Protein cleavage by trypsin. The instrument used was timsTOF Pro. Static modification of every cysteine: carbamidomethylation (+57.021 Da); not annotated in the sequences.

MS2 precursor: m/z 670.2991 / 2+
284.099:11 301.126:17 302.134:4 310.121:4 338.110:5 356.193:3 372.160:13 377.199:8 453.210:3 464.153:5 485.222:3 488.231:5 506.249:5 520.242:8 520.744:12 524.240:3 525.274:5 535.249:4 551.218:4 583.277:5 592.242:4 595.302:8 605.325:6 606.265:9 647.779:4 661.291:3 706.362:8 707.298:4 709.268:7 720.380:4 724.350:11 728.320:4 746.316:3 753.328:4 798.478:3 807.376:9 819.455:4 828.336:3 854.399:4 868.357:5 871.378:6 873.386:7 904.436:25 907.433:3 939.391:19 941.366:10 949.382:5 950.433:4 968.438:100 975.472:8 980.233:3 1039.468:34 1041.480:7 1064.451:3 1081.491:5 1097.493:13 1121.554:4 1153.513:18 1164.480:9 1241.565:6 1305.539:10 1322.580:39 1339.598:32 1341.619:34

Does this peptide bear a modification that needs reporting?
Yes (oxidation on M5).

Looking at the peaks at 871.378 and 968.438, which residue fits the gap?
They sit 97.060 apart, and that matches proline (P) (residue mass 97.053).

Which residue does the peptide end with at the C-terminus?
The residue is lysine (K).

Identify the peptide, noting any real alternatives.
WNAPM[Oxidation]EAFTEK
Reliability: secure
Lower-ranked matches: none close

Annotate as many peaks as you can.
284.099 b2-NH3, 301.126 b2, 372.160 b3, 377.199 y3, 506.249 y4-H2O, 520.242 y9++, 592.242 internal-PM[Oxidation]EAF, 595.302 y5, 661.291 precursor-H2O++, 724.350 y6, 807.376 y7-CH4SO, 871.378 y7, 904.436 y8-CH4SO, 950.433 y8-H2O, 968.438 y8, 975.472 y9-CH4SO, 1039.468 y9, 1064.451 b9, 1153.513 y10

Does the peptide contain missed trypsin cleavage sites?
It has none.

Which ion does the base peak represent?
You are looking at y8 at m/z 968.438, which corresponds to the last 8 residues (PMEAFTEK), charge 1+.